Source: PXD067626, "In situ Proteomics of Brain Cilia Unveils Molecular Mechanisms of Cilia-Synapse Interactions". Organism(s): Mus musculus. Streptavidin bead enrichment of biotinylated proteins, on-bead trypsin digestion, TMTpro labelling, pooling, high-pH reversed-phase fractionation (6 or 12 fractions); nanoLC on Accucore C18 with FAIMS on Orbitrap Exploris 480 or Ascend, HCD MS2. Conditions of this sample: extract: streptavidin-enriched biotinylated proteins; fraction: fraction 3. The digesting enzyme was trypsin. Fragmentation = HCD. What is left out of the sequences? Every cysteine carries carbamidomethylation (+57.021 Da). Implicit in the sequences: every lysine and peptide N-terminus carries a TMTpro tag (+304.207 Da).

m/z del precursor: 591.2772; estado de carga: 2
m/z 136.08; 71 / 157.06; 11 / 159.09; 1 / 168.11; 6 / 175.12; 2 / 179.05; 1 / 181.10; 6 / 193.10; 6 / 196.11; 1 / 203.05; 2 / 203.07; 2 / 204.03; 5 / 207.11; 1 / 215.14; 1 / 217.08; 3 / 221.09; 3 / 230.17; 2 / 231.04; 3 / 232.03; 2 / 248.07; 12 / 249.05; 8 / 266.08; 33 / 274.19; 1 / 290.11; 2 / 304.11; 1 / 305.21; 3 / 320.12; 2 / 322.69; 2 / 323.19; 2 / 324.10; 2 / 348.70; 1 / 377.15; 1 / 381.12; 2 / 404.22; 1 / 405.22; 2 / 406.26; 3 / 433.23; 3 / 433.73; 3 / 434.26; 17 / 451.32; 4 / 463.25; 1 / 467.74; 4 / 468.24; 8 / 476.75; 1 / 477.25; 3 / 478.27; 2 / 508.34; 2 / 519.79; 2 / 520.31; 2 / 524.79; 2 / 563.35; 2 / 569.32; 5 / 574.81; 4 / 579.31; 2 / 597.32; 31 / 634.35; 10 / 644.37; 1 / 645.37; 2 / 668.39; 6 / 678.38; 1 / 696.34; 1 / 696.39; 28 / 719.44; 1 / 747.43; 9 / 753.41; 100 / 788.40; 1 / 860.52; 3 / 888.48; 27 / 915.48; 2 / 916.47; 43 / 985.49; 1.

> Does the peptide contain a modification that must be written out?
No, nothing to report.

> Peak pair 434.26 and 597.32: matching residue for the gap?
The residue mass of tyrosine (Y) is 163.06, which matches the gap of 163.06.

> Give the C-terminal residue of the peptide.
The residue is serine (S).

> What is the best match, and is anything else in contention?
EYVGYCS
Certainty: probable
Competing matches: none found

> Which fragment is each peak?
immonium Y at 136.08, internal GY-CO at 193.10, internal GY at 221.09, y2-H2O at 248.07, y2 at 266.08, cleaved tag at 305.21, internal YC at 324.10, internal GYC at 381.12, a1 at 406.26, b1 at 434.26, a2 at 569.32, b2-H2O at 579.31, b2 at 597.32, a3 at 668.39, b3-H2O at 678.38, b3 at 696.39, b4 at 753.41, a5 at 888.48, b5 at 916.47

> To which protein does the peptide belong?
Mitochondrial chaperone BCS1 (Bcs1l, Q9CZP5), residues 351 to 357.